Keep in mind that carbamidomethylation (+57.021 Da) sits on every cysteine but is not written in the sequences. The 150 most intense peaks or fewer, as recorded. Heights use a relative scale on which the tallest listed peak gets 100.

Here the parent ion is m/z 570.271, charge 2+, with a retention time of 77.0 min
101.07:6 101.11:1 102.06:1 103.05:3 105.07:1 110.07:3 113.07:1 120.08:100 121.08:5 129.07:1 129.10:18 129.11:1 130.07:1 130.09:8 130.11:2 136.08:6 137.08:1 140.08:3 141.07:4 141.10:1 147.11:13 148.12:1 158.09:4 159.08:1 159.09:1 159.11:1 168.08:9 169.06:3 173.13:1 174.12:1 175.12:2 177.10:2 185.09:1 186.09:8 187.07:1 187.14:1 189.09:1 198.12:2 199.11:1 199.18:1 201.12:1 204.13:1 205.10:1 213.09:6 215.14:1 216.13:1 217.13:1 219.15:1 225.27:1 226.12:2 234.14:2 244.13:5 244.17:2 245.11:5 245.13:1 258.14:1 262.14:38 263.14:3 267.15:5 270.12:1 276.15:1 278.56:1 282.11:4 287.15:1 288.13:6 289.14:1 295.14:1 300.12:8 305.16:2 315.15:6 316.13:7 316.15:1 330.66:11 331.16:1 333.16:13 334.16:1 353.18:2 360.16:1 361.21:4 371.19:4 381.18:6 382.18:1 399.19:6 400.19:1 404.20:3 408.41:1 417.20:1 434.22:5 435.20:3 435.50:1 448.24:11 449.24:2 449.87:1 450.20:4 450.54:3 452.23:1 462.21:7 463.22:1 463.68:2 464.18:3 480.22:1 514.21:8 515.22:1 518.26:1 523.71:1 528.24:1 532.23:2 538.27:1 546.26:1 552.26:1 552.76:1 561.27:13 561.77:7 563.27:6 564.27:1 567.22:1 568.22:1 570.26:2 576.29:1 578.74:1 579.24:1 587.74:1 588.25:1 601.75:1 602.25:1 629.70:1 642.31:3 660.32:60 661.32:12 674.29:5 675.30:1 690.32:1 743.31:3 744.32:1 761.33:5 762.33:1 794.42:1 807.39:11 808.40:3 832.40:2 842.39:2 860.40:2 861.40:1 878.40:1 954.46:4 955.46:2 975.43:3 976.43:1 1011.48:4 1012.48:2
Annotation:
Imm-F 120.08
y6 660.32
y2 262.14
y1-H2O 129.10
p-H2O^2 561.27
y1 147.11
b3 333.16
y6 isotope 661.32
y7 807.39
y4 448.24
y6^2 330.66
b2-H2O 168.08
b2 186.09
y1-NH3 130.09
int(PDSVN(+0.98)) 514.21
int(PDS) 300.12
b3-NH3 316.13
p-H2O^2 isotope 561.77
b4-H2O 462.21
y5 563.27
b3-H2O 315.15
a1 101.07
int(PDSV) 399.19
int(PD) 213.09
b6-H2O 674.29
y2-NH3 245.11
int(FF-CO) 267.15
y2-H2O 244.13
b7-H2O 761.33
Imm-F isotope 121.08
y9 1011.48
y8 954.46
y3 361.21
a2 158.09
int(PDS-H2O) 282.11
y6-H2O 642.31
b2-NH3 169.06
y7 isotope 808.40
y2 isotope 263.14
y7^2 404.20
b9-H2O 975.43
b8-H2O 860.40
y4 isotope 449.24
a3 305.16
y8 isotope 955.46
int(GF-CO) 177.10
y9 isotope 1012.48
b7-H2O isotope 762.33
b6-H2O isotope 675.30
int(PD-CO) 185.09
Imm-K 101.11
b8-H2O isotope 861.40
int(PDSVN(+0.98)) isotope 515.22
b3-H2O isotope 316.15
b3 isotope 334.16
int(FPD) 360.16
b9-H2O isotope 976.43
b8 878.40
y6^2 isotope 331.16
int(FP) 245.13
y1 isotope 148.12
b4-H2O isotope 463.22
b4 480.22
int(PDSV) isotope 400.19
a4 452.23
y5 isotope 564.27
int(FF) 295.14
int(GF) 205.10
int(FP-CO) 217.13
Putative peptide: QGFFPDSVN(+0.98)K
Confidence in the match: 99%
Elemental formula: C52H74N12O17
Calculated mass: 1138.5295 Da
Explained intensity: 81%
Bond coverage: 9 of 9
From protein: Apolipoprotein B-100 (APOB, P04114)
Residues: 708-717
Organism: Homo sapiens

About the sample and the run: Source organism: Homo sapiens. Sample conditions: extract: depleted plasma, basic reversed-phase peptide fraction; fraction: 7. Proteolytic enzyme: trypsin. Fragmentation mode: HCD.